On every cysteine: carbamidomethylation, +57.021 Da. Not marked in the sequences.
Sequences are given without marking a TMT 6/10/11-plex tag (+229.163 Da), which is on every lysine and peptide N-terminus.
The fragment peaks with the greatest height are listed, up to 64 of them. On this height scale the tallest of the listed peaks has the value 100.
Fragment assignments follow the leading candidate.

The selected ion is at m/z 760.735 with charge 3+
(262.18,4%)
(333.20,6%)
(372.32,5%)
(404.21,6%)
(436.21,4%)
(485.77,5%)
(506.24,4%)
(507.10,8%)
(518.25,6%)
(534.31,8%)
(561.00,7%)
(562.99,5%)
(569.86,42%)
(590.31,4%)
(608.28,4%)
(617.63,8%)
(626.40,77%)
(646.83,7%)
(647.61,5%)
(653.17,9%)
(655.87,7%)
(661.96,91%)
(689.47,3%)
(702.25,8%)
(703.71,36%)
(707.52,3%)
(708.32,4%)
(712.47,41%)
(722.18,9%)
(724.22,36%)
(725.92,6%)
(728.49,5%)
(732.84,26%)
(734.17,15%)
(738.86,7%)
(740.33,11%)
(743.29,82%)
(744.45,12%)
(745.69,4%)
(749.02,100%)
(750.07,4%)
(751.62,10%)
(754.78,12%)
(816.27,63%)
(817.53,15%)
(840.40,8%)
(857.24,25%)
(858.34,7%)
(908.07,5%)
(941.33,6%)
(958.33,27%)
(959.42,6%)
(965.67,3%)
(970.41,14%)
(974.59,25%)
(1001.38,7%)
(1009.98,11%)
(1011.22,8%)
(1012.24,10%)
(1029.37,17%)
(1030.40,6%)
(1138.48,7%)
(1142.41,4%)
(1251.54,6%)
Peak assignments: 262.18 = y2 +SR; 333.20 = y3 +A; 404.21 = y4 +A; 518.25 = y5 +N; 743.29 = y7 +PQ; 857.24 = y8 +N; 958.33 = y9 +T; 1029.37 = y10 +A; 1142.41 = y11 +L; 655.87 = y13++ +PA; 732.84 = y15++ +PG; 840.40 = y17++ +TN; 702.25 = b5; 816.27 = b6 +N; 970.41 = b8 +PG; 534.31 = b9++ +P; 1138.48 = b10 +A; 569.86 = b10++; 1251.54 = b11 +L; 626.40 = b11++; 661.96 = b12++ +A; 712.47 = b13++ +T; 974.59 = b18++; 1009.98 = b19++ +A; 754.78 = p-H2O+++; 744.45 = y7 isotope; 858.34 = y8 isotope; 959.42 = y9 isotope; 1030.40 = y10 isotope
Hits:
#1 IGNSTNPGPALATNPQNAASR (prob. 0.99)
Theoretical neutral mass: 2279.1821 Da | Explained intensity: 63% | Organism: Mus musculus | Neutral mass: 2279.183 Da | Stretches of unproven order: I1-S4, P7-G8, P15-Q16, S20-R21

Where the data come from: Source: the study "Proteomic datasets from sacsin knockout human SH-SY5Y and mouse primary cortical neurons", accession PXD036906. Sample from Mus musculus. Protease: trypsin. Fragmented using CID. The fragment scans are low resolution (about ±0.5 m/z).